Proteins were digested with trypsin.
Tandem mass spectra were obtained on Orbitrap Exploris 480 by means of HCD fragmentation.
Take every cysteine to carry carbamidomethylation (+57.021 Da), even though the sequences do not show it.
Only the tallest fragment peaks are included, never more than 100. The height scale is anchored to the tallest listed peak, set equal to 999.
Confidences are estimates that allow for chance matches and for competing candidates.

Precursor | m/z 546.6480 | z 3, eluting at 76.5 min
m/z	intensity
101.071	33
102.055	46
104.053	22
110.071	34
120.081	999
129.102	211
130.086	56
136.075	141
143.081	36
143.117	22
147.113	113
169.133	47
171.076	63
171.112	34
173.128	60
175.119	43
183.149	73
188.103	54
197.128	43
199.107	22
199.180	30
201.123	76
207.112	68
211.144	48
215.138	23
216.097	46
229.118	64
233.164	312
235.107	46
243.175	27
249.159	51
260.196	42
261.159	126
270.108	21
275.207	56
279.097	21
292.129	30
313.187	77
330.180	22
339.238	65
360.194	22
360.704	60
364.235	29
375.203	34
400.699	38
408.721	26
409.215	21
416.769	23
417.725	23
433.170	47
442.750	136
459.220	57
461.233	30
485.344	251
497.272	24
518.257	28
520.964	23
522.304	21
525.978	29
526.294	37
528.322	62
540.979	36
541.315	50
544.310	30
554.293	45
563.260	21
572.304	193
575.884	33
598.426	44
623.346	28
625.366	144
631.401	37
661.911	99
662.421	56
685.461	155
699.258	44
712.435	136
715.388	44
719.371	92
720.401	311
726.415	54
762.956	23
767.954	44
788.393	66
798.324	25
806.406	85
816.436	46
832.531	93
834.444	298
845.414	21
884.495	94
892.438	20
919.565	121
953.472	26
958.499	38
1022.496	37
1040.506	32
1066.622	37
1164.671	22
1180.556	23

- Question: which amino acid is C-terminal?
  Lysine [K].

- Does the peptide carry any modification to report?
  No, none to report.

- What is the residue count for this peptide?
  The peptide has 15 residues.

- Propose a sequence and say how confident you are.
  KGEGSIFSFSLPLKK
Match confidence: confident, 99%
Next best: nothing close

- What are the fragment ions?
  - Imm-F, 120.081
- y4, 485.344
- y1-H2O, 129.102
- b6, 572.304
- y6, 685.461
- y11-NH3^2, 625.366
- y8, 919.565
- y1, 147.113
- y7, 832.531
- b7, 719.371
- b8, 806.406
- b8-H2O, 788.393
- internal-PLK, 339.238
- b5, 459.220
- y1-NH3, 130.086
- y2, 275.207
- Imm-E, 102.055
- b6-H2O, 554.293
- y5, 598.426
- b10-H2O, 1022.496
- y9, 1066.622
- b10, 1040.506
- a6, 544.310
- y4^2, 243.175
- b9, 953.472
- y7^2, 416.769
- b7^2, 360.194

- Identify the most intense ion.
  At m/z 120.081 the ion is Imm-F, which denotes the immonium ion of phenylalanine.

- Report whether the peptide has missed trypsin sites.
  The missed-cleavage count is 2, with no cut after K1 and K14.

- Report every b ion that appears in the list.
  b5, b6, b7, b8, b9 and b10.